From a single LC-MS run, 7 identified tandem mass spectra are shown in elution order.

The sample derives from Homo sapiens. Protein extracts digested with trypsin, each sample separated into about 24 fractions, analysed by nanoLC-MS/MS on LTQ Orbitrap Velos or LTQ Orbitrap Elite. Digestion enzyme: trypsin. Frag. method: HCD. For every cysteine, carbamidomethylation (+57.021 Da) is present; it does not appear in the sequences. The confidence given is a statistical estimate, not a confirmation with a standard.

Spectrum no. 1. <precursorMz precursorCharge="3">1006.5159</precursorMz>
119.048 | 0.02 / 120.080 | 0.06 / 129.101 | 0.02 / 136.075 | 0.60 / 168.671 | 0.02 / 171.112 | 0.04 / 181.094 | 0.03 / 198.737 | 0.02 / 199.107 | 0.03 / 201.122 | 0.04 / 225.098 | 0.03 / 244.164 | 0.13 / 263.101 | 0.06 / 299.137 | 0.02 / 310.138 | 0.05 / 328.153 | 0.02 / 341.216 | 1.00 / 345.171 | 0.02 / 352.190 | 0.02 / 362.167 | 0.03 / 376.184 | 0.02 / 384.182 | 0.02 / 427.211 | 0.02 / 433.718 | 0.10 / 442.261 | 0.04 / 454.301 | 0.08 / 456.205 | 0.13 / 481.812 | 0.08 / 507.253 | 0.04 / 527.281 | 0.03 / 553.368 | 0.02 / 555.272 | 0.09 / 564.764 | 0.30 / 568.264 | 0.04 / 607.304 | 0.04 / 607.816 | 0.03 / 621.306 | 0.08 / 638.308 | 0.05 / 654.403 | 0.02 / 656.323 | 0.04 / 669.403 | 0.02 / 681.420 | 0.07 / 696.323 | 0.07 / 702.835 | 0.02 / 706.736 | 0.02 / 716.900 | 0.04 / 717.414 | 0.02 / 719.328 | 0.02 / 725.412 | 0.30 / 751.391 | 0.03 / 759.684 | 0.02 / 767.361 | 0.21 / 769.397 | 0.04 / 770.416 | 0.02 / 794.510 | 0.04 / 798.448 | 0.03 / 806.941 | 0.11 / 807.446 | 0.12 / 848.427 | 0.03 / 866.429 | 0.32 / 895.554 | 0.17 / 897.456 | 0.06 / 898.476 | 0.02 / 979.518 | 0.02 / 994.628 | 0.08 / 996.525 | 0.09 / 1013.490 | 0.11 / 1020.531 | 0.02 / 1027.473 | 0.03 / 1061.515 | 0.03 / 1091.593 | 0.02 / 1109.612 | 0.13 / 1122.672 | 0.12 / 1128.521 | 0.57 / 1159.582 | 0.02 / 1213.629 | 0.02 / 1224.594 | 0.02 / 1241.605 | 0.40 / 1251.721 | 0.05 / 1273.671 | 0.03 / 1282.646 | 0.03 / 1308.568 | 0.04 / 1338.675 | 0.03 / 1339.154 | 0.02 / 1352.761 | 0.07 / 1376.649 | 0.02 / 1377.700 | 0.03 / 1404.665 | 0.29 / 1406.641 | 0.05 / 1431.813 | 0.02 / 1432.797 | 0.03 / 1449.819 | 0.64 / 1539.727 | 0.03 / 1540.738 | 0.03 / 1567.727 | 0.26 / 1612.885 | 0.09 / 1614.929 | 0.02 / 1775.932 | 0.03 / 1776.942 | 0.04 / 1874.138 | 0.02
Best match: TIHSEQAVFDIYYPTEQVTIQVLPPK as its M+1 isotope (90%)
Share of listed intensity explained: 85%
Observed mass: 3016.526 Da (M+1 peak)
Order not fixed by the main ion series: T1-H3, S4-E5, P25-K26
Labelled peaks:
Imm-F: 120.080
y(1)-H2O: 129.101
Imm-Y: 136.075
y(3)^2: 171.112
int PT-H2O: 181.094
int PT: 199.107
int VT: 201.122
int HS: 225.098
y(2): 244.164
int FD: 263.101
y(3): 341.216
b(3): 352.190
int VFD: 362.167
int FDI: 376.184
b(7)^2: 384.182
b(8)^2: 433.718
int QVTI: 442.261
y(4): 454.301
int PTEQ: 456.205
b(9)^2: 507.253
y(5): 553.368
int PTEQV: 555.272
b(10)^2: 564.764
b(5): 568.264
b(11)^2: 621.306
int PTEQVT: 656.323
y(6): 681.420
b(6): 696.323
b(12)^2: 702.835
y(13)-NH3^2: 716.900
y(13)^2: 725.412
b(7): 767.361
y(7): 794.510
y(14)^2: 806.941
y(14)^2 13C: 807.446
b(8)-H2O: 848.427
b(8): 866.429
y(8): 895.554
y(9): 994.628
b(9): 1013.490
b(18)^2: 1061.515
y(10): 1122.672
b(10): 1128.521
b(11)-NH3: 1224.594
b(11): 1241.605
y(11): 1251.721
b(23)^2: 1338.675
y(12): 1352.761
b(12): 1404.665
y(13)-H2O: 1431.813
y(13)-NH3: 1432.797
y(13): 1449.819
a(13): 1539.727
a(13) 13C: 1540.738
b(13): 1567.727
y(14): 1612.885
y(15): 1775.932
y(15) 13C: 1776.942

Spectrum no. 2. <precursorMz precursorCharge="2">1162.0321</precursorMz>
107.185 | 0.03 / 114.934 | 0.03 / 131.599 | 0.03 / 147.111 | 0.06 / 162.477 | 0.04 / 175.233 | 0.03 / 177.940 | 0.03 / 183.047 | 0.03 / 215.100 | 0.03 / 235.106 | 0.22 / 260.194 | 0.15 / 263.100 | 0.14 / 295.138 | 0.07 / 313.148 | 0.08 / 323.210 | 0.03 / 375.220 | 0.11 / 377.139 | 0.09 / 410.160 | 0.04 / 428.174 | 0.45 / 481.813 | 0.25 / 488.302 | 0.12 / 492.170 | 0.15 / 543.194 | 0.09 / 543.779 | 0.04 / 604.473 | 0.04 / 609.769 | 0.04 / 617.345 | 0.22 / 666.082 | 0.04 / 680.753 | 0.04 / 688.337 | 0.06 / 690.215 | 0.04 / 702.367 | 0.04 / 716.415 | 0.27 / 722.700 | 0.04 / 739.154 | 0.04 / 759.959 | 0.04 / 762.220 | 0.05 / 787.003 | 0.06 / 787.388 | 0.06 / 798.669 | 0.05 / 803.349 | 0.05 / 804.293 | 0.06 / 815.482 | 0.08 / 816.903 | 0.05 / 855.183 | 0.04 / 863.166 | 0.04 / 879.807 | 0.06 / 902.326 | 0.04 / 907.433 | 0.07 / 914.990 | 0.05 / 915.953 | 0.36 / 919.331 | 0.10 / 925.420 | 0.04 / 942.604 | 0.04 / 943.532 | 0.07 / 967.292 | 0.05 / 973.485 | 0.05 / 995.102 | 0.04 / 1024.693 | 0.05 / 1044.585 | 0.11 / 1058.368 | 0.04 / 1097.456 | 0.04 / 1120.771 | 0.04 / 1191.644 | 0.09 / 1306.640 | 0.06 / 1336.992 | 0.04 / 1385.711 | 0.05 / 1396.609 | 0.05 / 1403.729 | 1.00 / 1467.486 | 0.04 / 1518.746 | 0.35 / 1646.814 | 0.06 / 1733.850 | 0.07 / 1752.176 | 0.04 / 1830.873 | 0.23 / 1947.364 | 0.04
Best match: DFNDPSQDPDFTQVVELDLK as its M+1 isotope (90%)
Share of listed intensity explained: 67%
Observed mass: 2322.050 Da (M+1 peak)
Order not fixed by the main ion series: D1-F2, P9-D10
Labelled peaks:
y(1): 147.111
a(2): 235.106
y(2): 260.194
b(2): 263.100
int PSQ-H2O: 295.138
int PSQ: 313.148
y(3): 375.220
b(3): 377.139
int DPSQ: 428.174
y(4): 488.302
b(4): 492.170
y(5): 617.345
y(12)^2: 702.367
y(6): 716.415
y(7): 815.482
y(16)-NH3^2: 907.433
y(16)^2: 915.953
b(8): 919.331
y(8): 943.532
y(9): 1044.585
y(10): 1191.644
y(12)-H2O: 1385.711
y(12): 1403.729
y(13): 1518.746
y(14): 1646.814
y(15): 1733.850
y(16): 1830.873

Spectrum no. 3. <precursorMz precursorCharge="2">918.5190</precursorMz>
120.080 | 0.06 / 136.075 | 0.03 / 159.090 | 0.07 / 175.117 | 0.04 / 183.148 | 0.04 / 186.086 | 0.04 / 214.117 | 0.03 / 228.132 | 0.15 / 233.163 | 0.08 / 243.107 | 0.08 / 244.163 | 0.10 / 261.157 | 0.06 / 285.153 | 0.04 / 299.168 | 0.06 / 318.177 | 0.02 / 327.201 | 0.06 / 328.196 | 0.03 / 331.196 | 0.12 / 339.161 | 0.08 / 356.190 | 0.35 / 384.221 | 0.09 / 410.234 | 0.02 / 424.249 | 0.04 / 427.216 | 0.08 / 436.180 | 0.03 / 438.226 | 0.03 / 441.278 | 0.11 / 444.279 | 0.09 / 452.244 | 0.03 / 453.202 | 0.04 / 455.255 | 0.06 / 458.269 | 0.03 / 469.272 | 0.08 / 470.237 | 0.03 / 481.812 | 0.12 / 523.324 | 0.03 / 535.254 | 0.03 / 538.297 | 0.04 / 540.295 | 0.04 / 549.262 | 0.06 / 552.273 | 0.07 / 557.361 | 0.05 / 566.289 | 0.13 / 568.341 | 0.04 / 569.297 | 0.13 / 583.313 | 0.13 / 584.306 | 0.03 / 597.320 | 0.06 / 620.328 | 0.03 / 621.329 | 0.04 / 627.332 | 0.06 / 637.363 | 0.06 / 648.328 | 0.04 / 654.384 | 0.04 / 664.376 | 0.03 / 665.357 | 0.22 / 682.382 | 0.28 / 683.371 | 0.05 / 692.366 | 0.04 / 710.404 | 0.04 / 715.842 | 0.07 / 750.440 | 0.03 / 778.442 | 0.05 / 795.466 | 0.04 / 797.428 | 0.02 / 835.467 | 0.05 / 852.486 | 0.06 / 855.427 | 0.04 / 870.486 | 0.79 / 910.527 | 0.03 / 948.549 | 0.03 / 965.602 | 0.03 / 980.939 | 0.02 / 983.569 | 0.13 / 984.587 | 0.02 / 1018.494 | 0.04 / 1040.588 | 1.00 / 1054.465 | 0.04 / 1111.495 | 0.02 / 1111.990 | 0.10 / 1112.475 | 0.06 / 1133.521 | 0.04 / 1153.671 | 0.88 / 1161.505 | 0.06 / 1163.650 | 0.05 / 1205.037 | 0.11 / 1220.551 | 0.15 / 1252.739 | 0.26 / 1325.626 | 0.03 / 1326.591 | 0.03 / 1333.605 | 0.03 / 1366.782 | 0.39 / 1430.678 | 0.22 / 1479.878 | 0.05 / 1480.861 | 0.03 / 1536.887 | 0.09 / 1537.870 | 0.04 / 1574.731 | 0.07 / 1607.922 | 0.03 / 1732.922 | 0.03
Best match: INAGLNVIGIPSEIISPK as its M+1 isotope (90%)
Share of listed intensity explained: 69%
Observed mass: 1835.023 Da (M+1 peak)
Order not fixed by the main ion series: I1-N2, P11-E13, P17-K18
Labelled peaks:
int NA: 186.086
int NV: 214.117
b(2): 228.132
int NAG: 243.107
y(2): 244.163
int GLN: 285.153
b(3): 299.168
int LNV: 327.201
a(4): 328.196
y(3): 331.196
b(4)-NH3: 339.161
b(4): 356.190
int GLNV: 384.221
int IPSE: 427.216
a(5): 441.278
y(4): 444.279
b(5)-NH3: 452.244
b(5): 469.272
int PSEII: 540.295
y(5): 557.361
b(6)-NH3: 566.289
y(11)-H2O^2: 568.341
b(6): 583.313
int PSEIIS: 627.332
a(7): 654.384
b(7)-H2O: 664.376
b(7)-NH3: 665.357
b(7): 682.382
b(8)-NH3: 778.442
b(8): 795.466
b(9)-NH3: 835.467
b(9): 852.486
y(8): 870.486
b(10)-NH3: 948.549
y(9): 983.569
y(10): 1040.588
y(11): 1153.671
y(12): 1252.739
y(13): 1366.782
y(14): 1479.878
y(15): 1536.887
y(16): 1607.922

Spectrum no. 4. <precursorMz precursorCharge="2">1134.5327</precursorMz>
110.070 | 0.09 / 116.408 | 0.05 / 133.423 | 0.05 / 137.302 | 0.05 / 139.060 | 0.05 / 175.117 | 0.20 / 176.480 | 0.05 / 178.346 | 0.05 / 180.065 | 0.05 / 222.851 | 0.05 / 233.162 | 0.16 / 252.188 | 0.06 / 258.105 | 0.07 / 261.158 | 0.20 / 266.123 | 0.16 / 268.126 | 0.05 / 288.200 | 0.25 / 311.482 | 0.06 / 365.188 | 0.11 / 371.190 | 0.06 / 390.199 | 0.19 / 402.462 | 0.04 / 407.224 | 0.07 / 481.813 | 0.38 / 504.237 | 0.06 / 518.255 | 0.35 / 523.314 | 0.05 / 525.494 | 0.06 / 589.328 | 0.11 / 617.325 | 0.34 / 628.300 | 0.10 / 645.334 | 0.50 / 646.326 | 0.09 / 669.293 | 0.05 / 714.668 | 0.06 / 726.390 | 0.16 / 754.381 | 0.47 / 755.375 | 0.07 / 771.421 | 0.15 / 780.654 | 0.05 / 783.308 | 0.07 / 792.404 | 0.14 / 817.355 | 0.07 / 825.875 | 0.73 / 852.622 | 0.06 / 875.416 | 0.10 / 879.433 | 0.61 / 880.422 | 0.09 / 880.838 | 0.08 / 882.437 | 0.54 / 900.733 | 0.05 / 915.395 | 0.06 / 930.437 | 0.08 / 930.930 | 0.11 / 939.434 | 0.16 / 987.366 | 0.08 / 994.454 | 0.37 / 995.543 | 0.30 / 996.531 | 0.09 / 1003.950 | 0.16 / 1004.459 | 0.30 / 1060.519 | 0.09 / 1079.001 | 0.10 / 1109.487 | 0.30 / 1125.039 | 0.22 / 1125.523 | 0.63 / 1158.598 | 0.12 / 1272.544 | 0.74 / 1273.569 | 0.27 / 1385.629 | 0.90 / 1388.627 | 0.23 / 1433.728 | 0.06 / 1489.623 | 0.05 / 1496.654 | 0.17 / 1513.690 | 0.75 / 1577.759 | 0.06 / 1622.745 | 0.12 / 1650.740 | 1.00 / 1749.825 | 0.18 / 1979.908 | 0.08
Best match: FLEQVHQLYDDSFPMEIR as its M+1 isotope (90%)
Share of listed intensity explained: 82%
Observed mass: 2267.051 Da (M+1 peak)
Order not fixed by the main ion series: P14-E16
Labelled peaks:
Imm-H: 110.070
y(1): 175.117
a(2): 233.162
int EQ: 258.105
b(2): 261.158
int HQ: 266.123
y(2): 288.200
int QVH: 365.188
int LEQ: 371.190
b(3): 390.199
b(4): 518.255
a(5): 589.328
b(5): 617.325
y(5)-NH3: 628.300
y(5): 645.334
a(6): 726.390
b(6): 754.381
y(6): 792.404
y(13)-NH3^2: 817.355
y(13)^2: 825.875
y(14)^2: 875.416
y(7): 879.433
b(7): 882.437
y(15)-H2O^2: 930.437
y(15)-NH3^2: 930.930
y(15)^2: 939.434
y(8): 994.454
b(8): 995.543
y(16)^2: 1003.950
y(16)^2 13C: 1004.459
y(17)^2: 1060.519
y(9): 1109.487
precursor-H2O^2: 1125.039
precursor-NH3^2: 1125.523
b(9): 1158.598
y(10): 1272.544
y(11): 1385.629
b(11): 1388.627
y(12)-NH3: 1496.654
y(12): 1513.690
b(13): 1622.745
y(13): 1650.740
y(14): 1749.825
b(16): 1979.908

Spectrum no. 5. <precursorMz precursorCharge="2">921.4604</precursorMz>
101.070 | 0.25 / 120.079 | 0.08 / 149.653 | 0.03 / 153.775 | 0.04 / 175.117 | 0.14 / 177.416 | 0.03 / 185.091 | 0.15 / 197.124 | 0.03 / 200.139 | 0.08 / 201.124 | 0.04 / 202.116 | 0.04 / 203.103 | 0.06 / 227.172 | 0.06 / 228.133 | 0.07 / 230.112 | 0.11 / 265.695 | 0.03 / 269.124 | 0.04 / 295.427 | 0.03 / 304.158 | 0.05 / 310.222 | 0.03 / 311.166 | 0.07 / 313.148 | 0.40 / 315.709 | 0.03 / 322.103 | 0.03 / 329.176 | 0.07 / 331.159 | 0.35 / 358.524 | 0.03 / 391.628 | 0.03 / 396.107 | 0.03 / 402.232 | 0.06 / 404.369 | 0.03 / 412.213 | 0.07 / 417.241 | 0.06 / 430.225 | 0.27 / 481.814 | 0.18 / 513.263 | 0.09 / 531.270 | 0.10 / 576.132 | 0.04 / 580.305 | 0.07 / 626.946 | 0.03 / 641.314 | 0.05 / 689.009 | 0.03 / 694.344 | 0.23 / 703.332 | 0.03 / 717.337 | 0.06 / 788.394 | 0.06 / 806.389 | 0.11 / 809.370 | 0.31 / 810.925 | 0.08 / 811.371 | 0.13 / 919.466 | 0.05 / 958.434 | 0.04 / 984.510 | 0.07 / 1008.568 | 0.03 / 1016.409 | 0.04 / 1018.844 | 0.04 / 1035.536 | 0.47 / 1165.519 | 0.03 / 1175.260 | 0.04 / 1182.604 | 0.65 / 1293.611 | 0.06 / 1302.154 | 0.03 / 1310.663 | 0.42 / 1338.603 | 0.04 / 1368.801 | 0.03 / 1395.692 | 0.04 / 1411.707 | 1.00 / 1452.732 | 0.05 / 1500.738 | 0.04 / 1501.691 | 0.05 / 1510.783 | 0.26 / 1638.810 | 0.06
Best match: TTQVTQFILDNYIER as its M+1 isotope (90%)
Share of listed intensity explained: 78%
Observed mass: 1840.906 Da (M+1 peak)
Order not fixed by the main ion series: none
Labelled peaks:
Imm-Q: 101.070
Imm-F: 120.079
y(1): 175.117
b(2)-H2O: 185.091
int QV-CO: 200.139
int TQ-CO: 202.116
b(2): 203.103
int IL: 227.172
int QV: 228.133
int TQ: 230.112
y(2): 304.158
int TQV-H2O: 311.166
b(3)-H2O: 313.148
int TQV: 329.176
b(3): 331.159
a(4): 402.232
b(4)-H2O: 412.213
y(3): 417.241
b(4): 430.225
b(5)-H2O: 513.263
b(5): 531.270
y(4): 580.305
b(6)-H2O: 641.314
y(5): 694.344
b(7)-H2O: 788.394
b(7): 806.389
y(6): 809.370
y(8): 1035.536
y(9): 1182.604
y(10): 1310.663
y(11): 1411.707
y(12): 1510.783

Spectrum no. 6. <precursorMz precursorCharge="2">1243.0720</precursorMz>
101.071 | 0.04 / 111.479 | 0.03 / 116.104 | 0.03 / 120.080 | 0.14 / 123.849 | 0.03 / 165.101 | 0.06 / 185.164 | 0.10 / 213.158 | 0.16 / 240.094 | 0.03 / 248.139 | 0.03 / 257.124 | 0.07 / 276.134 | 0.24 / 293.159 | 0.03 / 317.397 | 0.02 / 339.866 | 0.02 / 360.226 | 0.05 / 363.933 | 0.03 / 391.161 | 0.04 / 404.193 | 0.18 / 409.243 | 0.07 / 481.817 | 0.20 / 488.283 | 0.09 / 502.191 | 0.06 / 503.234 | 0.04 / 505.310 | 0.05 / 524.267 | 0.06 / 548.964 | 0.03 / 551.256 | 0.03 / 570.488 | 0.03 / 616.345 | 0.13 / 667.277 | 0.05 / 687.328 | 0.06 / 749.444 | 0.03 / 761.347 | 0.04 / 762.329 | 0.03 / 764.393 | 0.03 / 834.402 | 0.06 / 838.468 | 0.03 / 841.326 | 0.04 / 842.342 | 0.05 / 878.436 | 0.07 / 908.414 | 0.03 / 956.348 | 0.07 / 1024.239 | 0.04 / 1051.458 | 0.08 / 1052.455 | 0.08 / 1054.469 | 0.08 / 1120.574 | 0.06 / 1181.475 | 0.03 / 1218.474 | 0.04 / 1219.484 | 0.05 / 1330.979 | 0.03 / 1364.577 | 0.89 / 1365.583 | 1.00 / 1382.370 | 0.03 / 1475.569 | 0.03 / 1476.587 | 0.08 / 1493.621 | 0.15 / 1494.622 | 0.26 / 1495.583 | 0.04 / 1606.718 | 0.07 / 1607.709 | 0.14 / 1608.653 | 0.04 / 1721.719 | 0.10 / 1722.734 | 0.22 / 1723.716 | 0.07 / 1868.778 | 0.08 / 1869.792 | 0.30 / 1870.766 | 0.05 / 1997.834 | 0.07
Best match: LVFQQFDLEPSEGCFYDYVK as its M+1 isotope (90%)
Share of listed intensity explained: 71%
Observed mass: 2484.129 Da (M+1 peak)
Order not fixed by the main ion series: L1-V2, P10-E12, G13-C14, Y18-K20
Labelled peaks:
Imm-Q: 101.071
Imm-F: 120.080
a(2): 185.164
b(2): 213.158
b(3): 360.226
int QFD: 391.161
int FQQ: 404.193
y(3): 409.243
b(4): 488.283
y(4): 524.267
int FQQF: 551.256
b(5): 616.345
y(5): 687.328
y(6): 834.402
b(7): 878.436
y(8): 1051.458
y(8) 13C: 1052.455
y(17)-NH3^2: 1054.469
b(9): 1120.574
y(11): 1364.577
y(11) 13C: 1365.583
y(12)-NH3: 1476.587
y(12): 1493.621
y(12) 13C: 1494.622
y(13): 1606.718
y(13) 13C: 1607.709
y(14): 1721.719
y(14) 13C: 1722.734
y(15): 1868.778
y(15) 13C: 1869.792

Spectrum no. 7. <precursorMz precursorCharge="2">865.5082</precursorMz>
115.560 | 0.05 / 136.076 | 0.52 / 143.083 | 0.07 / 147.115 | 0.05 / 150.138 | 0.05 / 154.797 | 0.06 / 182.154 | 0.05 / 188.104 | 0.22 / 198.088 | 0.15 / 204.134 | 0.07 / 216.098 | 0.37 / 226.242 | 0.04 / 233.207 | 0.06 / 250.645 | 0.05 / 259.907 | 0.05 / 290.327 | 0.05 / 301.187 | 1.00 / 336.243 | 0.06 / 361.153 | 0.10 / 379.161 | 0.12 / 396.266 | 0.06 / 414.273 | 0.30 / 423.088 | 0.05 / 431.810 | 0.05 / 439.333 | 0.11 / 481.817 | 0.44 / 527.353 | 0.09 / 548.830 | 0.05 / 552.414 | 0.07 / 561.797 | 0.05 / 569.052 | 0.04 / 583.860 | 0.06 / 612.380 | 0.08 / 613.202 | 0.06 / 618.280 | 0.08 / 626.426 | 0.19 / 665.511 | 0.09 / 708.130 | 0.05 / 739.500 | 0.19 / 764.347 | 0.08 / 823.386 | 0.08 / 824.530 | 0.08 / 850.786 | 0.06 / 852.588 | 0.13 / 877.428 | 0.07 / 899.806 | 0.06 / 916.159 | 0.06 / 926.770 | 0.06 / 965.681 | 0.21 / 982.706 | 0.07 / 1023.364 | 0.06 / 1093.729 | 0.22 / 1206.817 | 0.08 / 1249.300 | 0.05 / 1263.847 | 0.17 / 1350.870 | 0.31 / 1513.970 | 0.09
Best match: NTYSGLQLIIVILPGK as its M+1 isotope (90%)
Share of listed intensity explained: 65%
Observed mass: 1729.002 Da (M+1 peak)
Order not fixed by the main ion series: N1-T2
Labelled peaks:
Imm-Y: 136.076
y(1): 147.115
a(2): 188.104
b(2)-H2O: 198.088
y(2): 204.134
b(2): 216.098
y(3): 301.187
b(3)-H2O: 361.153
b(3): 379.161
y(4): 414.273
y(5): 527.353
b(6)-H2O: 618.280
y(6): 626.426
y(7): 739.500
b(7): 764.347
y(8): 852.588
b(8): 877.428
y(9): 965.681
y(10): 1093.729
y(11): 1206.817
y(12): 1263.847
y(13): 1350.870